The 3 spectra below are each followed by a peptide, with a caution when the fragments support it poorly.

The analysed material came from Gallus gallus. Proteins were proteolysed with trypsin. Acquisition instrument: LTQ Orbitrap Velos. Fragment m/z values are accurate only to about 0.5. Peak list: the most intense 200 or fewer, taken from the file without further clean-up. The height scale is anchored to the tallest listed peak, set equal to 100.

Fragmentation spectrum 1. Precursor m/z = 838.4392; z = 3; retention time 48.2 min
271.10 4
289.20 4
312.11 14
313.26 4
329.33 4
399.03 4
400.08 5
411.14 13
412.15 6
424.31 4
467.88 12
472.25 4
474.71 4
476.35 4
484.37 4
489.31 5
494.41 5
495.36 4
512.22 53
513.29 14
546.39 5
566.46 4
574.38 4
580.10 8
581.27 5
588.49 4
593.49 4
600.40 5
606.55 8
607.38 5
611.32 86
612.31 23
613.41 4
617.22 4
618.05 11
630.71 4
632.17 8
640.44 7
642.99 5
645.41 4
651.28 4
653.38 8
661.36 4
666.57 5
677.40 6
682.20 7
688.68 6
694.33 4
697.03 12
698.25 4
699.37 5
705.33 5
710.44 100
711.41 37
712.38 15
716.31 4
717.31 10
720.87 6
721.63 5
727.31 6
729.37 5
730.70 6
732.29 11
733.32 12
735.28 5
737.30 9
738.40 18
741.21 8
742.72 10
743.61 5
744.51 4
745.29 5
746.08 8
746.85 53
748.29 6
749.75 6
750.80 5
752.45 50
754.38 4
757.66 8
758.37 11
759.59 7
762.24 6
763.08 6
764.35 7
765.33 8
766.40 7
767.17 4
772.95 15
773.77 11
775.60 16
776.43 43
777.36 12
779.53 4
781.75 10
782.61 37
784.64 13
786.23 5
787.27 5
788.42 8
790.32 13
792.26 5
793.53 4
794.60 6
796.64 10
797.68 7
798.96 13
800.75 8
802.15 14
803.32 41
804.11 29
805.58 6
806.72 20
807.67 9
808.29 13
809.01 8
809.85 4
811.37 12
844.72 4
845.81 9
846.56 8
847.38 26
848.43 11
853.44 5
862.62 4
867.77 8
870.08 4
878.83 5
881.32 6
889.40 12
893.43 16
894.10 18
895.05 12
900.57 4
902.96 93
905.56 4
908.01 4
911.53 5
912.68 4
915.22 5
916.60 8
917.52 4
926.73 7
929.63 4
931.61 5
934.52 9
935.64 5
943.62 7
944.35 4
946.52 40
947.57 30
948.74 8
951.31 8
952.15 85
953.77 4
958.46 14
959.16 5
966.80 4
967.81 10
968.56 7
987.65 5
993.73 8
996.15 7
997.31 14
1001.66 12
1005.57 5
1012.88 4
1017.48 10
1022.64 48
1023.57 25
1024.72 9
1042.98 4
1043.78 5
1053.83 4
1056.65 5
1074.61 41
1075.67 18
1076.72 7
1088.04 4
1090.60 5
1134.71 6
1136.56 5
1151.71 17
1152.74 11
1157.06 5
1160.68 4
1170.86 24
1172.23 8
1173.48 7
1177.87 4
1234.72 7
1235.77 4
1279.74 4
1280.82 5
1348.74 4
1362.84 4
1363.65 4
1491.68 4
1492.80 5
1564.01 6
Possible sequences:
1) AVAGSH[+57.0215]PVAVQC[+57.0215]QEAQLVVTVHR | toss-up
2) [+57.0215]-AVAGSHPVAVQC[+57.0215]QEAQLVVTVHR | long shot
Ion assignments (first sequence): 710.44 (y6) | 611.32 (y5) | 952.15 (b18++) | 746.85 (b14++) | 512.22 (y4) | 1022.64 (y9) | 776.43 (b8) | 1074.61 (b11) | 946.52 (b10) | 711.41 (y6 M+1) | 947.57 (b10 M+1) | 847.38 (b9) | 1023.57 (y9 M+1) | 612.31 (y5 M+1) | 1075.67 (b11 M+1) | 1151.71 (y10) | 893.43 (b17-H2O++) | 772.95 (b15-H2O++) | 312.11 (y2) | 513.29 (y4 M+1) | 411.14 (y3) | 784.64 (y13++) | 1001.66 (b19++) | 777.36 (b8 M+1) | 618.05 (b12++) | 758.37 (b8-H2O or y20+++) | 848.43 (b9 M+1) | 1152.74 (y10 M+1) | 781.75 (b15++ or y21+++) | 967.81 (y17++) | 934.52 (y8-NH3) | 845.81 (b16++) | 677.40 (b7) | 935.64 (y8-NH3 M+1) | 1491.68 (b14) | 1279.74 (y11)

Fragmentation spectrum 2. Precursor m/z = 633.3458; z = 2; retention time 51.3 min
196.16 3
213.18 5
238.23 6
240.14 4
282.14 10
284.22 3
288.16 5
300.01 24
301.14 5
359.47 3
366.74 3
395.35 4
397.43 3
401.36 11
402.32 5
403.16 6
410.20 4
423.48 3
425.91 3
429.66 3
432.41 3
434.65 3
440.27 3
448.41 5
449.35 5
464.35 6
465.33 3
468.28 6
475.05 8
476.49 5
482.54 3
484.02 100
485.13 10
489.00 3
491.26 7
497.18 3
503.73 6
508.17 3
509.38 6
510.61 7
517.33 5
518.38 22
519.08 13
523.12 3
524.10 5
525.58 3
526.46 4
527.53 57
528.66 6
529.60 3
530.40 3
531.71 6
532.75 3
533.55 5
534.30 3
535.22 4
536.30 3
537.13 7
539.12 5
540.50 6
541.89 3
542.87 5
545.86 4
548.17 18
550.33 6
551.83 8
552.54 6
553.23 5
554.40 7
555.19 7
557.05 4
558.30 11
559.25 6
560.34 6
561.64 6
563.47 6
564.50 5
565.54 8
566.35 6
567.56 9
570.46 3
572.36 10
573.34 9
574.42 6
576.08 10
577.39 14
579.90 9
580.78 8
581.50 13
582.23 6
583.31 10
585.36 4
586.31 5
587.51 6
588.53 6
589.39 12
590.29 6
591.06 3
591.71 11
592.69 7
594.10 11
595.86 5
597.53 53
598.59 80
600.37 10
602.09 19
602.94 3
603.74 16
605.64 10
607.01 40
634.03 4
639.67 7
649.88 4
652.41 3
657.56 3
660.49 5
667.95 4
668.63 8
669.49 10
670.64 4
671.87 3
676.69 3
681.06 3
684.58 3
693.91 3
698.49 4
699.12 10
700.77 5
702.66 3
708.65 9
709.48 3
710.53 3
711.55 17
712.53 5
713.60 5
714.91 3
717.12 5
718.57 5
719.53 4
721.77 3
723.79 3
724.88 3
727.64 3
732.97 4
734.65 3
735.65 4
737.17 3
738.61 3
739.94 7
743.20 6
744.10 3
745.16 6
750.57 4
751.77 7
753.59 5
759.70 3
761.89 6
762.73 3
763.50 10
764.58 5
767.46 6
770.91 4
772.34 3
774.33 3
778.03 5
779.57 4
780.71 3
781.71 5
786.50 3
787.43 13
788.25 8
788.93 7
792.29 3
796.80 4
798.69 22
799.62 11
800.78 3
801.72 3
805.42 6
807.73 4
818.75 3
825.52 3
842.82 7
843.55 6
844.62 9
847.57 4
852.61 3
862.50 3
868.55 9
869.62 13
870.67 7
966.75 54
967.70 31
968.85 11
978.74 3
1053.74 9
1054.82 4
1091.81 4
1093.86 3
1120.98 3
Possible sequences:
1) DPSPASNPVIIR | near certain
Mods: none
Monoisotopic mass: 1264.6776 Da
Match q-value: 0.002
Order not shown by the fragments: P8-V9, I10-R12
Ion assignments: 484.02 (y9++) | 527.53 (y10++) | 966.75 (y9) | 597.53 (y5) | 967.70 (y9 M+1) | 300.01 (b3) | 798.69 (y7) | 711.55 (y6) | 869.62 (y8) | 799.62 (y7 M+1) | 401.36 (y3) | 669.49 (b7) | 576.08 (y11++) | 282.14 (b3-H2O) | 1053.74 (y10) | 870.67 (y8 M+1) | 468.28 (b5) | 213.18 (b2) | 712.53 (y6 M+1) | 670.64 (b7 M+1) | 1054.82 (y10 M+1)

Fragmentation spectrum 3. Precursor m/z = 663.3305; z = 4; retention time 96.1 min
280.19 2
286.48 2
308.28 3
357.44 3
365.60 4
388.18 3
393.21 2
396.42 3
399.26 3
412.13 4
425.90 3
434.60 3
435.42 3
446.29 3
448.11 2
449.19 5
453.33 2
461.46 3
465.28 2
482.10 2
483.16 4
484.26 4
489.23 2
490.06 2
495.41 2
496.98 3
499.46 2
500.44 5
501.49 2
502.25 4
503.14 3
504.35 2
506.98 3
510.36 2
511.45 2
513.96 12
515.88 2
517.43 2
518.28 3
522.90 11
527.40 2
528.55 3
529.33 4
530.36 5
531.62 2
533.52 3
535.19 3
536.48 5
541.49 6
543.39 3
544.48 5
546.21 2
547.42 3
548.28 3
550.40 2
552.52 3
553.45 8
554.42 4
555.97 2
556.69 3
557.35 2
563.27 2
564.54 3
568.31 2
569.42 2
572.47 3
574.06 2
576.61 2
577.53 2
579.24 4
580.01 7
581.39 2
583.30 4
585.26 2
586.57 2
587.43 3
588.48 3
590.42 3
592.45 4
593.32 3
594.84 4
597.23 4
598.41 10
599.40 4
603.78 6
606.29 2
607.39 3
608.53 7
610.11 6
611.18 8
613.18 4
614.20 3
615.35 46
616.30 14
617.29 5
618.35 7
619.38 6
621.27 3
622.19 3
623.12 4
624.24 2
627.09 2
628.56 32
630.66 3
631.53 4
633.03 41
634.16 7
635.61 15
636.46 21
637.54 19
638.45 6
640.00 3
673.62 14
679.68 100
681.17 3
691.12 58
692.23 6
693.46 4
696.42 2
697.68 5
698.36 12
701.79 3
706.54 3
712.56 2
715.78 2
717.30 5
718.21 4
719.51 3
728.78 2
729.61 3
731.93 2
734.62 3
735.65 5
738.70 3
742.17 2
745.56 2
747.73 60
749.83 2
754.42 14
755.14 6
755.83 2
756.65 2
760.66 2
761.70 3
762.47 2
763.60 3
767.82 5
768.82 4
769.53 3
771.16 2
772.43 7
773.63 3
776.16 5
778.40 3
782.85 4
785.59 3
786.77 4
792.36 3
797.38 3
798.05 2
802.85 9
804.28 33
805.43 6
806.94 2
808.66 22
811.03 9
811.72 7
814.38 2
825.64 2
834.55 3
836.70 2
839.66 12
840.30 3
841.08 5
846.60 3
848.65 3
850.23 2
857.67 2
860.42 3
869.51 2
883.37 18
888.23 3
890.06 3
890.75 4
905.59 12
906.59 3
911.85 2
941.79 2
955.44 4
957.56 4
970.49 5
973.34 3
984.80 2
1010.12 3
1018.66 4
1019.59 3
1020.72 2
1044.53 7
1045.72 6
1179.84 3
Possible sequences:
1) NLC[+57.0215]NIPC[+71.0371]SALLSSDITASVNC[+57.0215]AKK | toss-up
Ion assignments: 679.68 (b12++ or y19+++) | 747.73 (y14++) | 691.12 (y13++) | 615.35 (b5) | 804.28 (y15++) | 808.66 (y22+++) | 883.37 (y17++) | 616.30 (b5 M+1) | 839.66 (y16++) | 522.90 (b9++) | 598.41 (b5-NH3) | 1044.53 (b9) | 502.25 (b4) | 599.40 (b5-NH3 M+1) | 388.18 (b3)